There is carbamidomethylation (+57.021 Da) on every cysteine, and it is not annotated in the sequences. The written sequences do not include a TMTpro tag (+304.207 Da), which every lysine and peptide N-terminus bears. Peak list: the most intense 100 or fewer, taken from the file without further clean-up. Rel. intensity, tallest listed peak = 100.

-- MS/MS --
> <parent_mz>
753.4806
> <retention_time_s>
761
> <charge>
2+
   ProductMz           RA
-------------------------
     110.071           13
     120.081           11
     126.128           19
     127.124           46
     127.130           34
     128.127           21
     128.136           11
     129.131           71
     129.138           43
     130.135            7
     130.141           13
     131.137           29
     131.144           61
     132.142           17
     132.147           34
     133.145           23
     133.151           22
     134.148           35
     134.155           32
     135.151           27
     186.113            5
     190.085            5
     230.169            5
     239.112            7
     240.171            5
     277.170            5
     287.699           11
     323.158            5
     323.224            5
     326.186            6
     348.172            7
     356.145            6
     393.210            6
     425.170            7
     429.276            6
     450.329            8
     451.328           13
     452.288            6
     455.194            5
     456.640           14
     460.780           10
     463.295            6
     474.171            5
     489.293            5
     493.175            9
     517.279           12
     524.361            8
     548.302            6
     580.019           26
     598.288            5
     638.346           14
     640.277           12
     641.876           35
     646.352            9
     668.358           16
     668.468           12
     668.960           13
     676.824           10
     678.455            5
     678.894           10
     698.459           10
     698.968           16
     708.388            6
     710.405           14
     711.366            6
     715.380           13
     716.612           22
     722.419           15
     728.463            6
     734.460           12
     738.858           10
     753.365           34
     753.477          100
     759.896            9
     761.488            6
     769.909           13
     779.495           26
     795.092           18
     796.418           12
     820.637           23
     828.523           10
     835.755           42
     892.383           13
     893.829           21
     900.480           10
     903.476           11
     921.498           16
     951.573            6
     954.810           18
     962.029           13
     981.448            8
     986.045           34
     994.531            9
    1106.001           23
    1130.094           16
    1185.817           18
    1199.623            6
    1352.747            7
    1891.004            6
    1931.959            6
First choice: LFITIYK
Confidence: 90%
Not ruled out: none in contention
Theoretical neutral mass: 1504.9514 Da
Explained intensity: 39%
Bonds covered: 3 of 6
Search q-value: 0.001
Species: Homo sapiens
Observed mass: 1504.947 Da
Labelled peaks:
* 451.328 = y1 +K
* 828.523 = y4 +TIY
* 678.455 = b3 +LFI
* 779.495 = b4 +T
* 761.488 = b4-H2O
* 120.081 = imm(F)
* 126.128 = reporter
* 127.124 = reporter
* 127.130 = reporter
* 128.127 = reporter
* 128.136 = reporter
* 129.131 = reporter
* 129.138 = reporter
* 130.135 = reporter
* 130.141 = reporter
* 131.137 = reporter
* 131.144 = reporter
* 132.142 = reporter
* 132.147 = reporter
* 133.145 = reporter
* 133.151 = reporter
* 134.148 = reporter
* 134.155 = reporter
* 135.151 = reporter

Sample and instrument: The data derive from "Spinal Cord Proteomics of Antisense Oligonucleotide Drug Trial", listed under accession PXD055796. Species: Homo sapiens. The sample: run type: fraction series; material: spinal cord tissue; extract: high-pH reversed-phase peptide fraction; fraction: 58. Peptides were generated by digestion with trypsin. The spectra come from Orbitrap Astral, and fragmentation was by HCD.